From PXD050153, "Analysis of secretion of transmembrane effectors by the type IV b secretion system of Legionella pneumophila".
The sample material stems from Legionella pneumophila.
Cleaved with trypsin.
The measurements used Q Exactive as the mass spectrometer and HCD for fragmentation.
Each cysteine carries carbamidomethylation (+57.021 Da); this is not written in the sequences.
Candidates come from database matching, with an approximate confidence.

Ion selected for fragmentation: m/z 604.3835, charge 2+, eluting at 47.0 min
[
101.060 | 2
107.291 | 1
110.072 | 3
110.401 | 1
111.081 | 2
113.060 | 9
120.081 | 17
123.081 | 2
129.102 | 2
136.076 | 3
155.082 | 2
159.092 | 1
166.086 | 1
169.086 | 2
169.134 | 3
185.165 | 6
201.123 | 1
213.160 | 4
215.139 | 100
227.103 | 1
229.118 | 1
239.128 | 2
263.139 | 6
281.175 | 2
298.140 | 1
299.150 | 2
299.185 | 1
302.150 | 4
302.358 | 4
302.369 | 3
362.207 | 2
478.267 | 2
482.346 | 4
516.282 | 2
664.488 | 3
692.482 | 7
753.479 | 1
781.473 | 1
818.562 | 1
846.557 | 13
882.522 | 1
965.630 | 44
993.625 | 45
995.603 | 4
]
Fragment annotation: 120.081 = F immonium | 155.082 = internal PG | 185.165 = a2 | 213.160 = b2 | 215.139 = y2 | 302.150 = internal PGF | 362.207 = y3 | 482.346 = b4 | 516.282 = y5 | 664.488 = a6 | 692.482 = b6 | 818.562 = a8 | 846.557 = b8 | 882.522 = y8 | 965.630 = a9 | 993.625 = b9 | 995.603 = y9
Ranked matches:
- IVIRPLPGFPV	secure
Modifications: none
Formula: C60H98N14O12
Theoretical neutral mass: 1206.7489 Da
Precursor error: +3.0 ppm
Intensity explained: 82%
Backbone bonds with an ion: 6 of 10
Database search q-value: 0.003
Order not shown by the fragments: I1-V2, P5-L6, P7-G8, P10-V11